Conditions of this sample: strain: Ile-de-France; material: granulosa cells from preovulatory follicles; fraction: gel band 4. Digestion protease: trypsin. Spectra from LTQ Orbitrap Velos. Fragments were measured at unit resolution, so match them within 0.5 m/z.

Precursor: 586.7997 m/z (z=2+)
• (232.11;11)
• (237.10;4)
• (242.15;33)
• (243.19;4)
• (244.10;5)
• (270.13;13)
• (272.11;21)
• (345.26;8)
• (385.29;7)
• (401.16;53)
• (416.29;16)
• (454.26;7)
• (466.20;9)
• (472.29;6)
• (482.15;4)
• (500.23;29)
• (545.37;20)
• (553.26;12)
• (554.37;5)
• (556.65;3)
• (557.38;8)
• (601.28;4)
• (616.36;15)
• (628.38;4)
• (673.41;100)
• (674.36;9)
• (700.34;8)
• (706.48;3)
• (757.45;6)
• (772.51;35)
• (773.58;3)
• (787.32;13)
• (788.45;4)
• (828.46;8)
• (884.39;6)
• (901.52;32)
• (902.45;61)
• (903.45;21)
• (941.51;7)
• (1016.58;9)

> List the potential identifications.
[+57.0215]-VDEVGAEALGR
Confidence: fairly confident

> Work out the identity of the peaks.
y2 = 232.11; y3 = 345.26; y4 = 416.29; y5 = 545.37; y6 = 616.36; y7 = 673.41; y8 = 772.51; y9 = 901.52; y10 = 1016.58; b2 = 272.11; b3 = 401.16; b4 = 500.23; b5 = 557.38; b6 = 628.38; b7 = 757.45; b8 = 828.46; b9 = 941.51; y9-17 = 884.39; b4-18 = 482.15; a2 = 244.10; a4 = 472.29; y7 iso1 = 674.36; y8 iso1 = 773.58